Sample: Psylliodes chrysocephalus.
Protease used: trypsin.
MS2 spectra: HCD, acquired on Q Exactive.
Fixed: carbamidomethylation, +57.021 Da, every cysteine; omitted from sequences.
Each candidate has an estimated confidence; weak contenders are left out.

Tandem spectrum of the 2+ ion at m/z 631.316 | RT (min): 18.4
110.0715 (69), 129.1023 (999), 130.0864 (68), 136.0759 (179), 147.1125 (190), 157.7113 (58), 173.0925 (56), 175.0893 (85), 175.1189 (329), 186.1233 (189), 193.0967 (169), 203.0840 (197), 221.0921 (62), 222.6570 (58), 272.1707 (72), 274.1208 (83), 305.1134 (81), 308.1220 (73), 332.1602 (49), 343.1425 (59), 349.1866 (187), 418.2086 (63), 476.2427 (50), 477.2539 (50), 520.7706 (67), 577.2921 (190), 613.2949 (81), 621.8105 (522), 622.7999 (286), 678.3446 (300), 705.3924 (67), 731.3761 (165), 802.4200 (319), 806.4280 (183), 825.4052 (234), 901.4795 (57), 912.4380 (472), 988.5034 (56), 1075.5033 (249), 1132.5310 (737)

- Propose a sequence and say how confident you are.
  MAASVAVTNQNR
Chance of being right: 90%
Also possible: none close

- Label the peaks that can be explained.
  175.09 is a2, 175.12 is y1, 203.08 is b2, 274.12 is b3, 343.14 is b4-H2O, 622.80 is prec-NH3 2+, 731.38 is b8, 802.42 is y7, 901.48 is y8, 988.50 is y9

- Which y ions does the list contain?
  y1, y7, y8 and y9.

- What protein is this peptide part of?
  Zinc finger RNA-binding protein (PSYICH_LOCUS7989, A0A9P0CW81), residues 184 to 195.

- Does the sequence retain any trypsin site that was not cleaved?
  None.

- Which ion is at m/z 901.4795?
  m/z 901.4795 is assigned as y8, that is, the last 8 residues (VAVTNQNR), charge 1+.